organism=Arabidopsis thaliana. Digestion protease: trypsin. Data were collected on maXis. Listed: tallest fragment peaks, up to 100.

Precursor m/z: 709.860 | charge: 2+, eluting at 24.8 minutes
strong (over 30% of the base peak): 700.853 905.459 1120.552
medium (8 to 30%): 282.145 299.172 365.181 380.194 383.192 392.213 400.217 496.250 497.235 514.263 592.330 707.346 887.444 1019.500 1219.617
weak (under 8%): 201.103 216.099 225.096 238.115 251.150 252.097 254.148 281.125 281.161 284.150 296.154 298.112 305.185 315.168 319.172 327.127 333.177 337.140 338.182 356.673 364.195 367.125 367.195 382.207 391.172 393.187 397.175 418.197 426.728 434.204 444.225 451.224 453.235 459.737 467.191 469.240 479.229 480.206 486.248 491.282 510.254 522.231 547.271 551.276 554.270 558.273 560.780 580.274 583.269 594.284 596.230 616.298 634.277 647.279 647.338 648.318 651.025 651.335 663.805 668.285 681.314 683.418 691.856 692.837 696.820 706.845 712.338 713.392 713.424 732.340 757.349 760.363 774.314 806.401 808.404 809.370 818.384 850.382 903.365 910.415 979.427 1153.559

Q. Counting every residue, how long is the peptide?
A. Number of residues: 14.

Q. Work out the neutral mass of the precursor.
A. 1417.705 Da, from (m/z − 1.00728) × 2.

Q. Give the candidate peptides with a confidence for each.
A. QAVTNPTN[+0.9840]TVSGTK - confident

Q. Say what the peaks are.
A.
| m/z | ion |
|---|---|
| 216.099 | int(TN) |
| 281.161 | b_3-H2O |
| 282.145 | b_3-NH3 |
| 299.172 | b_3 |
| 305.185 | y_3 |
| 315.168 | int(VTN) |
| 382.207 | b_4-H2O |
| 383.192 | b_4-NH3 |
| 392.213 | y_4 |
| 400.217 | b_4 |
| 444.225 | y_9-H2O^2+ |
| 453.235 | y_9^2+ |
| 491.282 | y_5 |
| 496.250 | b_5-H2O |
| 497.235 | b_5-NH3 |
| 510.254 | y_10^2+ |
| 514.263 | b_5 |
| 560.780 | y_11^2+ |
| 592.330 | y_6 |
| 594.284 | b_6-NH3 |
| 700.853 | parent-H2O^2+ |
| 808.404 | y_8 |
| 887.444 | y_9-H2O |
| 905.459 | y_9 |
| 1019.500 | y_10 |
| 1120.552 | y_11 |
| 1153.559 | b_12-H2O |
| 1219.617 | y_12 |

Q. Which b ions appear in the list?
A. b3, b4 and b5.

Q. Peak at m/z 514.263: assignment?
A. Identity of m/z 514.263: b_5 - the first 5 residues (QAVTN), charge 1+.